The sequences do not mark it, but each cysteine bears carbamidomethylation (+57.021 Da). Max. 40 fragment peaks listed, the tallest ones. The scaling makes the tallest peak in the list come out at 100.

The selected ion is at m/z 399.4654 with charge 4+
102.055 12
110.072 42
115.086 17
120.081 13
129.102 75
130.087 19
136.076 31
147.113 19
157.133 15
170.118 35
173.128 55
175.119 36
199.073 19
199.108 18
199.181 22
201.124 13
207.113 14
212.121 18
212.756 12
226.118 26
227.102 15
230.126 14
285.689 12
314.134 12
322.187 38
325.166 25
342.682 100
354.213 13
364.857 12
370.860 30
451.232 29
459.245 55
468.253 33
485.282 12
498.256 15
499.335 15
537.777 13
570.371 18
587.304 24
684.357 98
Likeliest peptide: KKNNPESLPQHFR
Chance of being right: 99%
Monoisotopic mass: 1593.8376 Da; Error: -3.2 ppm; Explained intensity: 69%; From protein: LIM domain and actin-binding protein 1 (Lima1, Q9ERG0); Residues: 53-65; Measured neutral mass: 1593.832 Da
Labelled peaks: imm(E) at 102.055, imm(H) at 110.072, imm(F) at 120.081, b2 2+ at 129.102, internal SL-CO at 173.128, y1 at 175.119, internal PE-CO at 199.108, internal SL at 201.124, internal PQ at 226.118, internal PE at 227.102, y3 2+ at 230.126, internal PES at 314.134, y2 at 322.187, y5 2+ at 342.682, b3-NH3 at 354.213, y9 3+ at 370.860, y3 at 459.245, b4-NH3 at 468.253, b4 at 485.282, y8-H2O 2+ at 498.256, y4 at 587.304, y5 at 684.357

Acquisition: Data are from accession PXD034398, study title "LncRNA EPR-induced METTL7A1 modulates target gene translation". Species sampled: Mus musculus. The digesting enzyme was trypsin. MS instrument: Q Exactive.